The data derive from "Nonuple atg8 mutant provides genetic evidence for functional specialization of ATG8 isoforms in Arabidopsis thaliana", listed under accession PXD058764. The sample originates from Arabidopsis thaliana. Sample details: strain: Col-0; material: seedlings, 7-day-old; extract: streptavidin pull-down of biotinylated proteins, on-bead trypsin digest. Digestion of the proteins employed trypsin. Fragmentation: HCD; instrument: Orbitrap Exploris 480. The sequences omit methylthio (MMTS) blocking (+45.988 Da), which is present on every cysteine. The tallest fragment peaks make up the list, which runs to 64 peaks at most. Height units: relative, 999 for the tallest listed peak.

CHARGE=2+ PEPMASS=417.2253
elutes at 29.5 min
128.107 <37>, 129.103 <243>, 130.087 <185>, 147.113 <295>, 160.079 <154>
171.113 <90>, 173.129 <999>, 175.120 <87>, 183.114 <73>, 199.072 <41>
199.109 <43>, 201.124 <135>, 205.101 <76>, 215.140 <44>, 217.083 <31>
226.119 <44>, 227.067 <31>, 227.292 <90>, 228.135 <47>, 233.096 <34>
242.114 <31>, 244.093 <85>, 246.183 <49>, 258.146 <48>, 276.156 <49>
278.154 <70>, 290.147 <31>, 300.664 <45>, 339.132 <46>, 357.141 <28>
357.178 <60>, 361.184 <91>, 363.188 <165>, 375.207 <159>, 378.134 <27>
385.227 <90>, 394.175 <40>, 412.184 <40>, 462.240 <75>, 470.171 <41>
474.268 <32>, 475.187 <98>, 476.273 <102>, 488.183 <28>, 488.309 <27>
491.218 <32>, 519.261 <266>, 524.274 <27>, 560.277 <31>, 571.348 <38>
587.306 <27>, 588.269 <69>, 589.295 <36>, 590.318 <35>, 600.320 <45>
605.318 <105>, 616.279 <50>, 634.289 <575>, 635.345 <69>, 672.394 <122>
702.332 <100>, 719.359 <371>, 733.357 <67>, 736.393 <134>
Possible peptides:
1) PTM[Oxidation]ELVK	0.95
PTMs: oxidation on M3
Precursor error: -0.5 ppm
Explained intensity: 31%
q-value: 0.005
Order not fixed by the main ion series: none
Fragment assignments: {"719.359": "y6-NH3", "147.113": "y1", "129.103": "y1-H2O", "130.087": "y1-NH3", "736.393": "y6", "672.394": "y6-CH4SO", "475.187": "b4", "171.113": "a2", "385.227": "precursor-CH4SO++", "588.269": "b5", "635.345": "y5", "246.183": "y2", "199.109": "b2", "571.348": "y5-CH4SO", "491.218": "int. TM[Oxidation]EL", "560.277": "a5", "488.309": "y4", "524.274": "b5-CH4SO", "378.134": "int. TM[Oxidation]E"}
Likely interfering peptide: INELSEK [z=2] - b2 228.135, y2 276.156, b3 357.178, y3 363.188, y4 476.273, y5 605.318